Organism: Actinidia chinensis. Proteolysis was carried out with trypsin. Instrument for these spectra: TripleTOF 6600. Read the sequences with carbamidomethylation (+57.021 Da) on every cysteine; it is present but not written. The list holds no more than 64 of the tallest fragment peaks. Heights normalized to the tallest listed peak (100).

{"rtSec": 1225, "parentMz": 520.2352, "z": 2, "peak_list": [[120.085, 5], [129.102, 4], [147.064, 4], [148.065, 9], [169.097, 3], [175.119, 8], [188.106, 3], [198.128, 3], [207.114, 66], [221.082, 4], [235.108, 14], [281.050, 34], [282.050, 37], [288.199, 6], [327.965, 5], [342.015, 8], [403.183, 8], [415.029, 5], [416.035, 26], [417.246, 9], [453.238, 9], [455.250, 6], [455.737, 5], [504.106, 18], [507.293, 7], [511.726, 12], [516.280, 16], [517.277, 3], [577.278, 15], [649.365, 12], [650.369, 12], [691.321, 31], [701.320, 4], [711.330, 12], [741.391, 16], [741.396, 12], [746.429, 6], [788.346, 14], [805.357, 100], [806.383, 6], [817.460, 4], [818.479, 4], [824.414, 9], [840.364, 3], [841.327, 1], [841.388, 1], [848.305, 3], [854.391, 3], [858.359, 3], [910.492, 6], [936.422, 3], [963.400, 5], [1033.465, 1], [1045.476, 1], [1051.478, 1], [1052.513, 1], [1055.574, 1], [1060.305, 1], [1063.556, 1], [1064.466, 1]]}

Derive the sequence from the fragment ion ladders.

At charge 2+, a precursor m/z of 520.2352 gives a neutral mass of 1038.456 Da.

y ions read from the C-terminal end; the starting point is water plus a proton (19.018):
y1 175.119: +156.101 = R
y2 288.199: +113.080 = L/I
y3 417.246: +129.047 = E
y4 577.278: +160.032 = C(+57.02)
y5 691.321: +114.043 = N
y6 805.357: +114.036 = N
Gap from the last y ion to MH+: 234.11 = a gap (could be A + Y, or F + S, or H + P, in either order)

These singly charged ions give only part of the sequence: {234.11}NNCELR. L is written for L/I.

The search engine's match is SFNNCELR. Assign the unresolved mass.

SF accounts for the 234.11 gap (calc. 234.100).
The peptide's calculated mass is 1038.455 Da.

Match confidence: secure, 99%
Ion assignments: 175.119 is y1, 288.199 is y2, 417.246 is y3, 577.278 is y4, 691.321 is y5, 805.357 is y6, 403.183 is y6^2, 235.108 is b2, 788.346 is y6-NH3, 207.114 is a2, 511.726 is p-NH3^2